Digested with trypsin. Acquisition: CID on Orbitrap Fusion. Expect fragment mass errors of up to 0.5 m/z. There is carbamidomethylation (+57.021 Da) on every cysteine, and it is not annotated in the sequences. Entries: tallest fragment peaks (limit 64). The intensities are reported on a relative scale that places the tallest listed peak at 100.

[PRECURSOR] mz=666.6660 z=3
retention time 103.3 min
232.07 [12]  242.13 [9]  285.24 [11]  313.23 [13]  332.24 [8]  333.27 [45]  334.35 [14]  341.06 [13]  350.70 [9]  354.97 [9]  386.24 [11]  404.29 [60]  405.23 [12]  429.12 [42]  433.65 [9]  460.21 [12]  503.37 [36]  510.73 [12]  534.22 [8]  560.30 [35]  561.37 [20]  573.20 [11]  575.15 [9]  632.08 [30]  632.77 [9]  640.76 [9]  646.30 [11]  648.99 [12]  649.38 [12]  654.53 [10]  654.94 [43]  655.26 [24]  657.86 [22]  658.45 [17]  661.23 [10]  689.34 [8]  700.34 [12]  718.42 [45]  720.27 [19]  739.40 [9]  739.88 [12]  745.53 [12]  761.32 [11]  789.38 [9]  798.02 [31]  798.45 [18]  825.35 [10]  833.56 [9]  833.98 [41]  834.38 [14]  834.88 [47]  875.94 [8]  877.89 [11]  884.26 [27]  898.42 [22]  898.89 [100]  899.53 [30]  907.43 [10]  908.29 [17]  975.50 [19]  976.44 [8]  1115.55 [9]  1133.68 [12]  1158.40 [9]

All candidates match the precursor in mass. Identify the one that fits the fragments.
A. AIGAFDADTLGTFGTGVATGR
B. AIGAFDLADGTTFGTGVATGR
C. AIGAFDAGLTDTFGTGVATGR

AIGAFDADTLGTFGTGVATGR, listed as A.

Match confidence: secure, 99%
Labelled peaks: 232.07 = y2, 242.13 = b3, 285.24 = a4, 313.23 = b4, 333.27 = y3, 386.24 = y4-H2O, 404.29 = y4, 405.23 = y4 isotope, 460.21 = b5, 503.37 = y5, 560.30 = y6, 632.08 = b13-H2O++, 640.76 = b13++, 646.30 = b7, 718.42 = y8, 739.40 = b16-H2O++, 761.32 = b8, 798.02 = b17++, 833.56 = b18++, 884.26 = b19++, 907.43 = y19++, 975.50 = b10, 976.44 = b10 isotope, 1115.55 = b12-H2O, 1133.68 = b12